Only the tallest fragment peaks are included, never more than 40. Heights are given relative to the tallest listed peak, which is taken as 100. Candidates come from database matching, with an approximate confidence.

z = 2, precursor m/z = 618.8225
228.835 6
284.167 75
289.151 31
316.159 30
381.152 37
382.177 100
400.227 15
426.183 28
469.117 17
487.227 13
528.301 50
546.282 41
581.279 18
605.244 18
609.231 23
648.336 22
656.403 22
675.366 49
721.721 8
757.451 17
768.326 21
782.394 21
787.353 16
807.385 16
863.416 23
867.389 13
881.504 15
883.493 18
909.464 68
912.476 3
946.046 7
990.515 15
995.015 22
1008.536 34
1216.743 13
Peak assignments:
  284.167 y2 +HK
  528.301 y4 +MI
  675.366 y5 +F
  909.464 y7 +SF
  1008.536 y8 +V
  990.515 y8-H2O
  382.177 int(SFF)
  426.183 int(FFM)
Best match: DLVSFFMIHK [0.99]
Formula: C59H89N13O14S
Mass error: -5.5 ppm
Explained intensity: 45%
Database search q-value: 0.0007
Protein's organism: Mus musculus
Observed mass: 1235.630 Da

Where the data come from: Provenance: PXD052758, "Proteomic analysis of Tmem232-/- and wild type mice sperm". In terms of species, the sample is from Mus musculus. Recorded for this sample: material: sperm from caudal epididymis; time: 8 weeks old; multiplexed genotypes: Tmem232 knockout and wild type. Digestion: trypsin. Source instrument: timsTOF Pro. Peaks come from MaxQuant's processed lists, in which most multiply charged fragments are given as 1+.